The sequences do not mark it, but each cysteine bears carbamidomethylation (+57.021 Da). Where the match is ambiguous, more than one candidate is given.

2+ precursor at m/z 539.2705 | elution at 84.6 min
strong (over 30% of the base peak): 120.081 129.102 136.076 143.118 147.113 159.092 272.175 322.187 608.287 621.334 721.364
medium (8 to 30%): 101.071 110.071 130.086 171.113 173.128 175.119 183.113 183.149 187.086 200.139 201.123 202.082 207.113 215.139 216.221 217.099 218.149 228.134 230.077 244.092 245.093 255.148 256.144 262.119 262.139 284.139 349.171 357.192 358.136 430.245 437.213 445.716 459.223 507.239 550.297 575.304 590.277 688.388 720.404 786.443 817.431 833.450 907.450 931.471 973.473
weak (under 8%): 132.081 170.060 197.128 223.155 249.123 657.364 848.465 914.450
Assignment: NDQVALDFR (near certain, 99%)
Modified residues: none | Precursor error: +1.3 ppm | Bond coverage: 7 of 8 | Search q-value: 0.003
Peaks accounted for: immonium Q at 101.071 | immonium F at 120.081 | y1 at 175.119 | a2 at 202.082 | b2 at 230.077 | y2 at 322.187 | b3 at 358.136 | y3 at 437.213 | y4 at 550.297 | y5 at 621.334 | y6 at 720.404 | y7 at 848.465

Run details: Sample details: organism: microbial mat metagenome (Epsilon- and Gammaproteobacteria); material: filamentous microbial biofilm; setting: shallow-water marine gas vent, about 3 m depth; extract: total protein, Laemmli buffer and urea, in-gel trypsin digest; method: label-free nanoLC-MS/MS, C18, Q Exactive HF, data-dependent acquisition. Peptides were produced with trypsin as the protease.